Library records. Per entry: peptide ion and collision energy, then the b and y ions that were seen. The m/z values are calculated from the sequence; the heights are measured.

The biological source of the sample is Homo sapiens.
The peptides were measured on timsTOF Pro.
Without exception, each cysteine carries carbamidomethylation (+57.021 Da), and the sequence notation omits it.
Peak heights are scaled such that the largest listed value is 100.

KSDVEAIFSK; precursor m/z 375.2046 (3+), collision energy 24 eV
216.1343(48%) b2
234.1448(30%) y2
331.1612(46%) b3
381.2133(100%) y3
430.2296(28%) b4
494.2973(89%) y4
559.2722(47%) b5
565.3344(75%) y5
630.3093(28%) b6
694.3770(35%) y6

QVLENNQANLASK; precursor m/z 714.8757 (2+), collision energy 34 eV
305.1819(73%) y3
418.2660(59%) y4
532.3090(35%) y5
603.3461(100%) y6
731.4046(70%) y7
845.4476(70%) y8
1088.5331(22%) y10
1201.6172(11%) y11

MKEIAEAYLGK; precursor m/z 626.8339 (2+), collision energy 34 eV
204.1343(55%) y2
260.1427(57%) b2
317.2183(100%) y3
389.1853(78%) b3
480.2816(27%) y4
502.2694(20%) b4
551.3188(24%) y5
573.3065(11%) b5
680.3614(36%) y6
751.3985(16%) y7
773.3862(22%) b7
864.4825(23%) y8
936.4495(22%) b8
993.5251(55%) y9
1121.6201(25%) y10

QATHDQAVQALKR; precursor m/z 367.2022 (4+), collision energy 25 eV
416.2980(56%) y3
438.2096(87%) b4
487.3351(91%) y4
553.2365(70%) b5
583.3254(91%) y10^2
615.3937(100%) y5
714.4621(42%) y6

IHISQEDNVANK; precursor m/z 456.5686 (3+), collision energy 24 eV
251.1503(48%) b2
261.1557(42%) y2
290.1661(67%) b5^2
332.1928(100%) y3
364.2343(60%) b3
395.1905(82%) y7^2
431.2613(48%) y4
451.2664(55%) b4
545.3042(49%) y5
579.3250(47%) b5
627.8073(49%) y11^2
660.3311(43%) y6
708.3675(44%) b6
789.3737(24%) y7
823.3945(34%) b7
937.4374(29%) b8